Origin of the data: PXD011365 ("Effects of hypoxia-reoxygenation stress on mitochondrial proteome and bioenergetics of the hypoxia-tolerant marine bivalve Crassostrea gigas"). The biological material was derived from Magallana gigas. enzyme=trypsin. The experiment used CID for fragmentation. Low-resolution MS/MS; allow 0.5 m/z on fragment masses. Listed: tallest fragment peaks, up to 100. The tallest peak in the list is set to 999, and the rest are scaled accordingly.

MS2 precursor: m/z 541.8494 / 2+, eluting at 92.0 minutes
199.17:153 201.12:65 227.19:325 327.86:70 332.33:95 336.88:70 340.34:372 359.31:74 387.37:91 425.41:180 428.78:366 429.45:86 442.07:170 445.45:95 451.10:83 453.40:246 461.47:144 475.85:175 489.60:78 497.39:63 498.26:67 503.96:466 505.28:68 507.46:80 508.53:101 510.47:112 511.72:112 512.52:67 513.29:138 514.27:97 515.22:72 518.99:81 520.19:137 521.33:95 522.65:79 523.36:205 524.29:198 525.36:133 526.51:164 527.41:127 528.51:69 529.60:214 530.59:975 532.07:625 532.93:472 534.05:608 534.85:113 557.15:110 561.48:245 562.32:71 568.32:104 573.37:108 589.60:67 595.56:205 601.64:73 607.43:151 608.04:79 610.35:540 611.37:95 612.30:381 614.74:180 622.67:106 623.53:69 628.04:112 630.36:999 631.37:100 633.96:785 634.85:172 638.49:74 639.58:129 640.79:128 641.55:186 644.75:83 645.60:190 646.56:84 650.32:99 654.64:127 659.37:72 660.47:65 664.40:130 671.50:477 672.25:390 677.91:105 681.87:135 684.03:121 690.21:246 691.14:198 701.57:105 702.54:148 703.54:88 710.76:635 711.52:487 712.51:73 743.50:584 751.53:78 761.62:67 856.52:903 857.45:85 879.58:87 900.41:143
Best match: ILLIGQIGAGK - 99%
PTMs: none
Formula: C50H91N13O13
Theoretical neutral mass: 1081.6859 Da
Error: -1.6 ppm
Ions assigned:
y4	332.33
y5	445.45
y6	573.37
y7	630.36
y8	743.50
y9	856.52
y9++	428.78
b2	227.19
b3	340.34
b4	453.40
b5	510.47
b6	638.49
b7	751.53
b9	879.58
a2	199.17
a4	425.41
y7 13C	631.37
y9 13C	857.45